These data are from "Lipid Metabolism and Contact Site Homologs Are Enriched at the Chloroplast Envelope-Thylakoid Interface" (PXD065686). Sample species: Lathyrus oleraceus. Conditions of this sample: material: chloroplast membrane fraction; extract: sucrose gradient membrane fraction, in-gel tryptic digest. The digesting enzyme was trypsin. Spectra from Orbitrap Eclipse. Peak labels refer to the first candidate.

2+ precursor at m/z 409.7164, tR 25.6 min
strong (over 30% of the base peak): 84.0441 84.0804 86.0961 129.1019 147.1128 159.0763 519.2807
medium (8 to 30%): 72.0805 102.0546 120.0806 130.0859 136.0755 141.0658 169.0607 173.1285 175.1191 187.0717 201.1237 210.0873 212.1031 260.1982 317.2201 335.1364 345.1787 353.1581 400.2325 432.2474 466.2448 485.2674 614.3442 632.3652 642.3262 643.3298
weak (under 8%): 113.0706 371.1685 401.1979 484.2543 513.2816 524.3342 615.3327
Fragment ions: 147.1128 -> y1+ +K, 317.2201 -> y3+ +AV, 432.2474 -> y4+ +D, 519.2807 -> y5+ +S, 632.3652 -> y6+ +L, 187.0717 -> b2+ +EG, 129.1019 -> y1-H2O+, 130.0859 -> y1-NH3+, 615.3327 -> y6-NH3+, 169.0607 -> b2-H2O+, 102.0546 -> a1+, 159.0763 -> a2+, 173.1285 -> internal LS-CO, 201.1237 -> internal LS, 72.0805 -> imm(V), 84.0441 -> imm(E-H2O), 84.0804 -> imm(K-NH3), 86.0961 -> imm(L/I)
Candidate: EGLSDAVK
Reliability: 0.98
Modifications: none; Molecular formula: C34H59N9O14; Precursor mass error: +0.1 ppm; Share of listed intensity explained: 69%; Bonds covered: 5 of 7; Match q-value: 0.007; From protein: F-box domain-containing protein (KIW84_053558, A0A9D5AGD7); Location: 126-133; Residues the ladder does not order: E1-G2, A6-V7